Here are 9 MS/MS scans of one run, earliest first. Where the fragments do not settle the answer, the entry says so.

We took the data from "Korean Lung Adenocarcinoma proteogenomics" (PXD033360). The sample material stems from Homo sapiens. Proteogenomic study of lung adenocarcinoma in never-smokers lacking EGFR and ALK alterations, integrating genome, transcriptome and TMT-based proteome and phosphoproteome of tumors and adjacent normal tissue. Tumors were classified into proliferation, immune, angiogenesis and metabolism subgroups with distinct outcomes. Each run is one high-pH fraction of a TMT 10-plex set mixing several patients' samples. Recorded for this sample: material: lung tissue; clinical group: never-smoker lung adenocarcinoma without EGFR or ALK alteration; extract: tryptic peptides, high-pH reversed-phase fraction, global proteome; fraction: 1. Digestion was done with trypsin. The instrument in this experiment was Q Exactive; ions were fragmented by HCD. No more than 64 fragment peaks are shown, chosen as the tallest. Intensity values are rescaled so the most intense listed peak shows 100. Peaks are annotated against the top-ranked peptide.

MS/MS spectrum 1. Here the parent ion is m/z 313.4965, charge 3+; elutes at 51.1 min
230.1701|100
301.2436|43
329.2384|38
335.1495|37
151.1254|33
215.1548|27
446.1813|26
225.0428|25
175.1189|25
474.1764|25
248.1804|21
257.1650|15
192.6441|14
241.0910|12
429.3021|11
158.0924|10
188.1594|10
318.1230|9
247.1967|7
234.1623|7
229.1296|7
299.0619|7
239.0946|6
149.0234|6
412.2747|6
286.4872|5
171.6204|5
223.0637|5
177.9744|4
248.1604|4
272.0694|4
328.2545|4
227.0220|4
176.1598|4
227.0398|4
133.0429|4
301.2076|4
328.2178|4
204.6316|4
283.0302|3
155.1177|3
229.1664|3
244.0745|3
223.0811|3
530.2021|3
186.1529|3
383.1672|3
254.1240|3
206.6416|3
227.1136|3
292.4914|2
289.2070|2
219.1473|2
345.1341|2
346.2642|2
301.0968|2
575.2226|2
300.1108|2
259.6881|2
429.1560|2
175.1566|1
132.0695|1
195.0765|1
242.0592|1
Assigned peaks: no assignments
Ranking: unidentified

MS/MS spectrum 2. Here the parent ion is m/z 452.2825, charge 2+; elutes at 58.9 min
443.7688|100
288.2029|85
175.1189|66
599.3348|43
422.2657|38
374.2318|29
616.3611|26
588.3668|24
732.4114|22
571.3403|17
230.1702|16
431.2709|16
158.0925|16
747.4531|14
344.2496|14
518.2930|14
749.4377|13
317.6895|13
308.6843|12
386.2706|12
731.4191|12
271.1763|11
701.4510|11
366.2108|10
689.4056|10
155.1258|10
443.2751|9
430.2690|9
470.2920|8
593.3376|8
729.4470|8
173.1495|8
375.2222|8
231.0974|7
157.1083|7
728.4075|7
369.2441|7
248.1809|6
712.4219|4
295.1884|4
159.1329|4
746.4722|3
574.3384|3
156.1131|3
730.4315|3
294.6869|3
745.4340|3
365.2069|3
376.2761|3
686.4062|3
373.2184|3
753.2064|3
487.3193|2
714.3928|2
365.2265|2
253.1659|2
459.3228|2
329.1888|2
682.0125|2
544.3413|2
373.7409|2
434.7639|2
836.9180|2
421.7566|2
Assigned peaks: no assignments
Ranking: unidentified

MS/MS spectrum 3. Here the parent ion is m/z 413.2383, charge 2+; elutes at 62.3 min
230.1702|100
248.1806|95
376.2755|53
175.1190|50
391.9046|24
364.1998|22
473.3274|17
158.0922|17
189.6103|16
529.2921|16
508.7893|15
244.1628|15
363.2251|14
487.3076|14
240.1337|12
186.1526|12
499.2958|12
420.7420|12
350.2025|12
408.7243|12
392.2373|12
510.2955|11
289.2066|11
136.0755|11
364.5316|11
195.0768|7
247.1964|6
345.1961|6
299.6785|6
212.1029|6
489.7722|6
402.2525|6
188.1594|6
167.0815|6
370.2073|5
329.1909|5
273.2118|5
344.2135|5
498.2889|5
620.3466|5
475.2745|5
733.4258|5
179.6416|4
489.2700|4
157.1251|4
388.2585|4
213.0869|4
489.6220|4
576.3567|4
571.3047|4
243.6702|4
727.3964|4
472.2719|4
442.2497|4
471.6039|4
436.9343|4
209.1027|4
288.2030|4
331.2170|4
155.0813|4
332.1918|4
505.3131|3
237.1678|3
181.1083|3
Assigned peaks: no assignments
Ranking: no peptide assigned

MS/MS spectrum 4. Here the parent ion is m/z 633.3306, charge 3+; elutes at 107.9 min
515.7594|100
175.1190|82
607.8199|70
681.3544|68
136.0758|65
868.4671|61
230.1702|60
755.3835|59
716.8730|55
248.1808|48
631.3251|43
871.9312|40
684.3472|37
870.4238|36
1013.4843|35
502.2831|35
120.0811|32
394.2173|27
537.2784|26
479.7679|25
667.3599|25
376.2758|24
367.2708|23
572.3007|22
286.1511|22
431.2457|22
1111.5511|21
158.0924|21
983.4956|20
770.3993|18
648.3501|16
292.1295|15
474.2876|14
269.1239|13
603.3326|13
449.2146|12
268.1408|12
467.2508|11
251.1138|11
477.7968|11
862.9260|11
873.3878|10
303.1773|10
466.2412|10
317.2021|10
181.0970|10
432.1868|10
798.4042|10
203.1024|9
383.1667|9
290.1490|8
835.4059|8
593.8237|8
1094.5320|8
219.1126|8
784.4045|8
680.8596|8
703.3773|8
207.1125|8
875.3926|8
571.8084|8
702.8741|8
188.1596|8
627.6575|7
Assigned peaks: no assignments
Ranking: no confident match

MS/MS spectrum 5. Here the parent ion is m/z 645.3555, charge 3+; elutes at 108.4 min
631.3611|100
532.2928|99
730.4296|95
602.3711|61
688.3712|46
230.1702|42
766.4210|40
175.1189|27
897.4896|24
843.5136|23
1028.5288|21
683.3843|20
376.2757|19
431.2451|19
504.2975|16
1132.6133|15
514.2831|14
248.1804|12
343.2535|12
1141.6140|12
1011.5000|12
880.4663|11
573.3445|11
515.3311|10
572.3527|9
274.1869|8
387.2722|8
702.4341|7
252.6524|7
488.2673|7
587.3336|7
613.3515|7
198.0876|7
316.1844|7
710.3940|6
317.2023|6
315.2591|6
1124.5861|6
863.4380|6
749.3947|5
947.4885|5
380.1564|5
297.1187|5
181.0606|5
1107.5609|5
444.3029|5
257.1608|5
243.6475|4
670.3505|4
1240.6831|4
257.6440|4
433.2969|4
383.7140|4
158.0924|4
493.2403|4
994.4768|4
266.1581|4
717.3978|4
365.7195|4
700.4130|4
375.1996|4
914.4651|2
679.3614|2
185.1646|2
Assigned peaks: no assignments
Ranking: no confident match
Part of the spectrum fits: (tmt)-LTEDPEK(tmt), 2+, precursor 645.37. Ions: y1 376.2757, b2 444.3029, b3 573.3445, y3 602.3711, b4 688.3712, y4 717.3978, b6 914.4651, y6 947.4885

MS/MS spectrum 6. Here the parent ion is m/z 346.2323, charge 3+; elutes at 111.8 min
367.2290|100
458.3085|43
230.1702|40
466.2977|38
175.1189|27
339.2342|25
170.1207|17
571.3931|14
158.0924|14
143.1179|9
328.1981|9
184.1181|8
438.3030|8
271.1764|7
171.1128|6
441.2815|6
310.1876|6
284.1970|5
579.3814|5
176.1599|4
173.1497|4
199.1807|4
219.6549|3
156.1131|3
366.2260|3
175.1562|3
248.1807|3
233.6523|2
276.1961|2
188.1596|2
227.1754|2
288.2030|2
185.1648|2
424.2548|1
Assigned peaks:
- 367.2290: b1
- 458.3085: y4
- 230.1702: intact tag
- 466.2977: b2
- 175.1189: y1
- 339.2342: a1
- 571.3931: y5
- 158.0924: y1-NH3
- 143.1179: int. LG-CO
- 328.1981: y3-NH3
- 184.1181: b1(2+)
- 438.3030: a2
- 271.1764: y2-NH3
- 171.1128: int. LG
- 441.2815: y4-NH3
- 284.1970: int. LLG
- 579.3814: b3
- 199.1807: int. LL-CO
- 233.6523: b2(2+)
- 227.1754: int. LL
- 288.2030: y2
Ranking:
1. (tmt)-HVLLGLR (confidence 65%)

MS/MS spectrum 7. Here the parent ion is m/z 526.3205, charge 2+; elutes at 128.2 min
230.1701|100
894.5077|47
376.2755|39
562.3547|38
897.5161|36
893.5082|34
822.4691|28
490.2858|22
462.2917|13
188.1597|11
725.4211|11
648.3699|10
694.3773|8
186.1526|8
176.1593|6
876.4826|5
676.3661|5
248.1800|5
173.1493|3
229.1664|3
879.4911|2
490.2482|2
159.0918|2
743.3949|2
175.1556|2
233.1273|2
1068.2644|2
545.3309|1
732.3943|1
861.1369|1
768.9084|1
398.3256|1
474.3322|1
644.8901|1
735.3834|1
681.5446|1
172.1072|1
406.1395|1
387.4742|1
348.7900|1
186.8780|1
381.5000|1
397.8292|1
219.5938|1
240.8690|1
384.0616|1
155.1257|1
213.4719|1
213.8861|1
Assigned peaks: no assignments
Ranking: no confident match

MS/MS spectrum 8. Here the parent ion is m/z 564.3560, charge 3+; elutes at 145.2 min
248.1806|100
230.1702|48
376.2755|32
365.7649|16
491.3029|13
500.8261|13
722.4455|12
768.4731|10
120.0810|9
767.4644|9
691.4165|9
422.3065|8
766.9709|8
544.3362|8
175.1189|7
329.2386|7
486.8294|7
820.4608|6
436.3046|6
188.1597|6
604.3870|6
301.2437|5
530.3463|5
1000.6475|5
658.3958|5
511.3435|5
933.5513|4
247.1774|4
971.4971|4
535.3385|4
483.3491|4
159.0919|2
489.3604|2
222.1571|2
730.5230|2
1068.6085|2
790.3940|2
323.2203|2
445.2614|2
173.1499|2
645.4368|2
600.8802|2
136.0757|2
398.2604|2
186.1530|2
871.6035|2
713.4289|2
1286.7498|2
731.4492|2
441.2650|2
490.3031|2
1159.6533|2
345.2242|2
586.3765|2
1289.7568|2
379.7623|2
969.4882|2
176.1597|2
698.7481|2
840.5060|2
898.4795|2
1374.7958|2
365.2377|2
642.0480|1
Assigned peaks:
- 230.1702: intact tag
- 376.2755: y1
- 491.3029: y2
- 500.8261: b4(2+)
- 691.4165: y4
- 544.3362: b5(2+)
- 820.4608: y5
- 436.3046: b3(2+)
- 604.3870: y3
- 1000.6475: b4
- 658.3958: b7(2+)
- 535.3385: b5-H2O(2+)
- 600.8802: b6(2+)
- 871.6035: b3
- 586.3765: y3-H2O
Ranking:
1. (tmt)-K(tmt)QRESIDK(tmt) (confidence 45%)

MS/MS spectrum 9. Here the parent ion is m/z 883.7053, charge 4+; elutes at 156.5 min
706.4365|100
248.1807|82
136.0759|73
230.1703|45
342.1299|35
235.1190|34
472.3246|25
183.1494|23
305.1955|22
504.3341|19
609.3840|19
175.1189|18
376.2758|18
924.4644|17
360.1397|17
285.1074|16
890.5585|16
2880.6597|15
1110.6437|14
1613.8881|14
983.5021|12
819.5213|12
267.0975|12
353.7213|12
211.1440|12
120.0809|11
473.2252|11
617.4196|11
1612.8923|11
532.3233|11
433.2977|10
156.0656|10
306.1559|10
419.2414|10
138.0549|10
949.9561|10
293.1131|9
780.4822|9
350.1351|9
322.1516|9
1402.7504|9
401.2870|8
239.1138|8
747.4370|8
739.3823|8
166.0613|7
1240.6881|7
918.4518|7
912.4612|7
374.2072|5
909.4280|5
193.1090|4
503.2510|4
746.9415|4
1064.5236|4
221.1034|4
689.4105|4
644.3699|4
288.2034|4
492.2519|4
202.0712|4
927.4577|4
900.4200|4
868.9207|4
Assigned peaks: no assignments
Ranking: unidentified